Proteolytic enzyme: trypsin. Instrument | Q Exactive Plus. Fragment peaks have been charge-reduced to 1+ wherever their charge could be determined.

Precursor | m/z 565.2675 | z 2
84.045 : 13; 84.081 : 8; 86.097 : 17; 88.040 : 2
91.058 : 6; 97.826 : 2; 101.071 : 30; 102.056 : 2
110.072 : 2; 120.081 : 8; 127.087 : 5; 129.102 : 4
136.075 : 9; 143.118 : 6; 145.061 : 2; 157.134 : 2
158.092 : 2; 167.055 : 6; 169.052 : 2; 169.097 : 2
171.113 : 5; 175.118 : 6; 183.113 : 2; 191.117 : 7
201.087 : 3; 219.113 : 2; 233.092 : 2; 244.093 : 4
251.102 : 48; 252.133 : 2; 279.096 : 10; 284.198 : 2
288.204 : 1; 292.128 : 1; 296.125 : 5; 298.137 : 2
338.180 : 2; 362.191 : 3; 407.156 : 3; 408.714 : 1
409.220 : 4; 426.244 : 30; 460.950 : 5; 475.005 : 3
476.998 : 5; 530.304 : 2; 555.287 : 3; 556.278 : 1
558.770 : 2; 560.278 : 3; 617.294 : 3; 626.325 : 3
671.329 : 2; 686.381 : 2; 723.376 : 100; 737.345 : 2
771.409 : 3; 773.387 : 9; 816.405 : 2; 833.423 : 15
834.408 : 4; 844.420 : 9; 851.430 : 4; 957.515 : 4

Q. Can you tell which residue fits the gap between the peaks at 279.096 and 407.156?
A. They sit 128.060 apart, and that matches glutamine (Q) (residue mass 128.059).

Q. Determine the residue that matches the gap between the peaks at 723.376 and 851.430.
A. The distance between the peaks is 128.054, which fits the residue mass of glutamine (Q), 128.059.

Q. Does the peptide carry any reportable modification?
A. No, nothing to report.

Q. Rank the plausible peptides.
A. DYQPAEPGPR
How sure: almost certain, 99%

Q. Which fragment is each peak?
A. imm. E-H2O (84.045), a1 (88.040), imm. Q (101.071), imm. E (102.056), imm. Y (136.075), y1-NH3 (158.092), internal PA (169.097), y1 (175.118), internal AE (201.087), a2 (251.102), internal PGP (252.133), b2 (279.096), internal YQ (292.128), internal PAE (298.137), y7 2+ (362.191), b3 (407.156), y4-NH3 (409.220), y4 (426.244), y5 (555.287), y6 (626.325), y7 (723.376), y8-H2O (833.423), y8-NH3 (834.408), y8 (851.430)

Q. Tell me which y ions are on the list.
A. y1, y4, y5, y6, y7 and y8.

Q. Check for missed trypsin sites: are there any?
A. Count: 0.